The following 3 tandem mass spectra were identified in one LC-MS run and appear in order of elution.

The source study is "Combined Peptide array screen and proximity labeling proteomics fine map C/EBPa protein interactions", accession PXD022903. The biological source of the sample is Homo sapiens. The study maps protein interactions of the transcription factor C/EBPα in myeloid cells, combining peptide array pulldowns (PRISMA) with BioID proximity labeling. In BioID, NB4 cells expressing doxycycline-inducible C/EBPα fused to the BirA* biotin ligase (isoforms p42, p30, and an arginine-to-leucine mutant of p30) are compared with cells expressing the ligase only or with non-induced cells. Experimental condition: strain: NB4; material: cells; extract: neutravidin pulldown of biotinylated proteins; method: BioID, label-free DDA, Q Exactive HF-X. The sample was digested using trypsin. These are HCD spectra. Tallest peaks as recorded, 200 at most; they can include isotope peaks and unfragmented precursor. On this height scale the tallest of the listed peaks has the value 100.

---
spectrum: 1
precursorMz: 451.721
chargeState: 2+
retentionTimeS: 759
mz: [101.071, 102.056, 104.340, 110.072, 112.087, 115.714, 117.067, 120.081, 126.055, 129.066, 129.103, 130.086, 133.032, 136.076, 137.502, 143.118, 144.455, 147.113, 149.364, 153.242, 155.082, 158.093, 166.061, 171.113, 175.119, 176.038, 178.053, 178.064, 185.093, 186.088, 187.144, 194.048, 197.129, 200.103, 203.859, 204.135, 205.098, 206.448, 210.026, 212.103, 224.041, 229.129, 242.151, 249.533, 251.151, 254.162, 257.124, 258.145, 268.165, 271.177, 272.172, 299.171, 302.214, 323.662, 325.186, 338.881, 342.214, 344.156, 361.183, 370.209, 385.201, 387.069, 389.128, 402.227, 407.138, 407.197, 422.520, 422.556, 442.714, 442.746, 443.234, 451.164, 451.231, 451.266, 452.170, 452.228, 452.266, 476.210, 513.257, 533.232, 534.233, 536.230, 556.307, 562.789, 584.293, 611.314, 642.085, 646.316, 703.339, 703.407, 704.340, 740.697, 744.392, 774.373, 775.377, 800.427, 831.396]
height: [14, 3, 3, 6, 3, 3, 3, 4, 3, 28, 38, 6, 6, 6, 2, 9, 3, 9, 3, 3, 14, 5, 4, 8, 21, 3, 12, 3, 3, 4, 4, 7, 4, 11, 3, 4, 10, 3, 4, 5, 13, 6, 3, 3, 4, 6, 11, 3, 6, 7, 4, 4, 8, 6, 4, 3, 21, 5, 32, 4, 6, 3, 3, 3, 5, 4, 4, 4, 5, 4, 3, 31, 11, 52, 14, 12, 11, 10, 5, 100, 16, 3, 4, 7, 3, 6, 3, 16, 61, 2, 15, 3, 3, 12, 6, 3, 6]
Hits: {"AGAGLGDGER": "near certain, 99%"}
Calculated monoisotopic mass: 901.4254 Da
Order taken from the database: G8-E9
Ion assignments: 175.119 y1, 361.183 y3, 476.210 y4, 533.232 y5, 646.316 y6, 323.662 y6²⁺, 703.339 y7, 774.373 y8, 831.396 y9, 129.066 b2, 200.103 b3, 257.124 b4, 370.209 b5, 158.093 y1-NH3, 344.156 y3-NH3, 407.197 y9-H2O²⁺, 101.071 a2, 229.129 a4, 342.214 a5, 442.714 precursor-H2O²⁺, 143.118 internal GL-CO, 171.113 internal GL, 186.088 internal GAG, 242.151 internal AGL, 299.171 internal GAGL, 102.056 imm E, 112.087 imm R-NH3, 534.233 y5 13C, 704.340 y7 13C, 775.377 y8 13C

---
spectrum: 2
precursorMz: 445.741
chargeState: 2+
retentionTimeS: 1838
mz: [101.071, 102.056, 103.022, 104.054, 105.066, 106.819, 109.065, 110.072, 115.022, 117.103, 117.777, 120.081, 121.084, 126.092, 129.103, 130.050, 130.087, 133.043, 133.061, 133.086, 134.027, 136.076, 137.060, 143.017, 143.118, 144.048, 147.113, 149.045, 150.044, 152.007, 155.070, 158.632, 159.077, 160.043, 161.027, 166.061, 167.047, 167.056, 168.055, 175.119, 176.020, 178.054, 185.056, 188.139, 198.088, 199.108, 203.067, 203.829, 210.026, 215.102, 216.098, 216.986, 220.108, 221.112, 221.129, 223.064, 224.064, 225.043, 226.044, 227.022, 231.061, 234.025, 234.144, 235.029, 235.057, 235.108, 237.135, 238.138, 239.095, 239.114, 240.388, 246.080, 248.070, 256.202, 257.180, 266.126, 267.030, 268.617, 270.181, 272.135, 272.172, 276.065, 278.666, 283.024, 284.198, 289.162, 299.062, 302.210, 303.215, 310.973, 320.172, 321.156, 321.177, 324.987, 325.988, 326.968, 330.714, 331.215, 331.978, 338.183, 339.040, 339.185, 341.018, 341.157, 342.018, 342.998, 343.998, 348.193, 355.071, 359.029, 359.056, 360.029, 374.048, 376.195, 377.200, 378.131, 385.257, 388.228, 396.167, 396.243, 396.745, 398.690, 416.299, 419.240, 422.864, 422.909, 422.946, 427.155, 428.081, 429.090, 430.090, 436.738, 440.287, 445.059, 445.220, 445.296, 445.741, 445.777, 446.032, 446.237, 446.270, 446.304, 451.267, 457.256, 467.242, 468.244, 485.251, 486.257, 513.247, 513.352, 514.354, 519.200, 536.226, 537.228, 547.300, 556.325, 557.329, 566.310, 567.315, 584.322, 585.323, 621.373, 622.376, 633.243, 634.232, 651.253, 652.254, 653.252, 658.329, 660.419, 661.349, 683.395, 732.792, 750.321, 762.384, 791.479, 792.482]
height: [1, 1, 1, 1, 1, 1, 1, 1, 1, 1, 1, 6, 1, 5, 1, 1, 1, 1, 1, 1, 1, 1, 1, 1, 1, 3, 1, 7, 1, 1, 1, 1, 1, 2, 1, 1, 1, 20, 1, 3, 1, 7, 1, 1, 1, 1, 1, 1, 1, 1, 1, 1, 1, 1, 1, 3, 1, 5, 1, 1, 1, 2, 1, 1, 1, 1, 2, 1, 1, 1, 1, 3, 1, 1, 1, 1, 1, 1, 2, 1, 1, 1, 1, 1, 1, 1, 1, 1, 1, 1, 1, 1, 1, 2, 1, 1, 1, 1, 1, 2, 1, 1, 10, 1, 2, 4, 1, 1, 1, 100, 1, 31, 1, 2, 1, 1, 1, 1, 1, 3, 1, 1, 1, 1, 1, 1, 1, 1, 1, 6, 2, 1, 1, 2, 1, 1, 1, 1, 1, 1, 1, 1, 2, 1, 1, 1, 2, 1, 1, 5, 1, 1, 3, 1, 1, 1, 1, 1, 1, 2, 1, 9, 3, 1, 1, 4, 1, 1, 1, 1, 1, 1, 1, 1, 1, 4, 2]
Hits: {"DDFPLRK": "very likely, 85%"}
Calculated monoisotopic mass: 889.4658 Da
Order taken from the database: L5-R6
Ion assignments: 147.113 y1, 416.299 y3, 513.352 y4, 257.180 y4²⁺, 660.419 y5, 330.714 y5²⁺, 388.228 y6²⁺, 231.061 b2, 378.131 b3, 129.103 y1-H2O, 130.087 y1-NH3, 203.067 a2, 436.738 precursor-H2O²⁺, 445.741 precursor²⁺, 120.081 imm F, 121.084 imm F 13C, 331.215 y5²⁺ 13C, 514.354 y4 13C
Looks chimeric with: VHTFVVDC(cam)SNR [z=3] - 175.119 y1, 237.135 b2, 289.162 y2, 338.183 b3, 376.195 y3, 485.251 b4, 536.226 y4, 584.322 b5, 651.253 y5, 750.321 y6

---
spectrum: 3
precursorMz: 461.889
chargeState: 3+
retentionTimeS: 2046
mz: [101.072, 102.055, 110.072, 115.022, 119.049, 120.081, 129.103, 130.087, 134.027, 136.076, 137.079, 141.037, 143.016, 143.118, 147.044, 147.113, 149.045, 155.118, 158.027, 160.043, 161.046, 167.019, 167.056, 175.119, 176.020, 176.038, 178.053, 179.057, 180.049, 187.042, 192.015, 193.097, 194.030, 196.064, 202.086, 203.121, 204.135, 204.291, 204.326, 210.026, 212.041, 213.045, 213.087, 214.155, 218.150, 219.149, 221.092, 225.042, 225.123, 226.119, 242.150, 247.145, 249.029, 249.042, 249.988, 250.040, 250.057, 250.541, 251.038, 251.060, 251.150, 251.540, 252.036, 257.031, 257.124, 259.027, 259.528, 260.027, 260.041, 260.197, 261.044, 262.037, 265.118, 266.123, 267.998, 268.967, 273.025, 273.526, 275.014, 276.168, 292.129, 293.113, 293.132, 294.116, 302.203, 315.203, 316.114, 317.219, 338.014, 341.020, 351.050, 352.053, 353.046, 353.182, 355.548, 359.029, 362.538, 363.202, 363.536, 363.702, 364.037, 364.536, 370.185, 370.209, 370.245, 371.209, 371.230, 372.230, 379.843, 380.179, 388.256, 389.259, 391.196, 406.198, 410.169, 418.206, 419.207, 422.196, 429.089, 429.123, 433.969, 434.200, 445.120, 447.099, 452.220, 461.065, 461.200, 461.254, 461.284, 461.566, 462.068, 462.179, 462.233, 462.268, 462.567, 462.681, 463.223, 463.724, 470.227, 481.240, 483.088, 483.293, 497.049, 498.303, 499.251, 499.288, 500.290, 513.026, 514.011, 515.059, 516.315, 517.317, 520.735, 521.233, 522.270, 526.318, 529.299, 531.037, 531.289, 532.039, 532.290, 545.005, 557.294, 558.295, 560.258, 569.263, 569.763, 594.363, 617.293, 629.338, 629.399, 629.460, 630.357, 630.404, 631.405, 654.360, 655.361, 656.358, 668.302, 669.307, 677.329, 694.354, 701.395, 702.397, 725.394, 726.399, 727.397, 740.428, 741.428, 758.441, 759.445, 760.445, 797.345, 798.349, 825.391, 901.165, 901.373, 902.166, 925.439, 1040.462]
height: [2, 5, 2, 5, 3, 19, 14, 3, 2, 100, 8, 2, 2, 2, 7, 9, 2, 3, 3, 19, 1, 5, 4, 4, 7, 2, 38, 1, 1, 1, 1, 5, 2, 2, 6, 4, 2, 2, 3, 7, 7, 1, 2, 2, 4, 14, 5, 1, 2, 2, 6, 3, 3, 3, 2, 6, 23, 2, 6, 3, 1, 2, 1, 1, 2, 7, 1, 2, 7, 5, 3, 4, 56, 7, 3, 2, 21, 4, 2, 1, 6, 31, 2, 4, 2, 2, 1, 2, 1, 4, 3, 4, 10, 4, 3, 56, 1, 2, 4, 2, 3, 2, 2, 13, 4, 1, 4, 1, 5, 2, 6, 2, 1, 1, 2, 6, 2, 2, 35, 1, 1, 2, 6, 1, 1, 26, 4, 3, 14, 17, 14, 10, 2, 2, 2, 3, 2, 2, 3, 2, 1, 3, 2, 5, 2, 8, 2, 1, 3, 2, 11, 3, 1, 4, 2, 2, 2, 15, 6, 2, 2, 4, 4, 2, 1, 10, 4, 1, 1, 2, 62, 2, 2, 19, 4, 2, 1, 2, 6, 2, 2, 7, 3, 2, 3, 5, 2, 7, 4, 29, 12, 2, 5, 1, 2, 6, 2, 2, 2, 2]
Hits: {"FVPDKEFSGSDR": "very likely, 90%"}
Calculated monoisotopic mass: 1382.6466 Da
Order taken from the database: F1-V2, G9-D11
Ion assignments: 175.119 y1, 434.200 y4, 521.233 y5, 668.302 y6, 797.345 y7, 925.439 y8, 1040.462 y9, 520.735 y9²⁺, 569.263 y10²⁺, 379.843 y10³⁺, 247.145 b2, 560.258 y10-H2O²⁺, 219.149 a2, 102.055 imm E, 120.081 imm F, 380.179 y10³⁺ 13C, 569.763 y10²⁺ 13C, 669.307 y6 13C, 798.349 y7 13C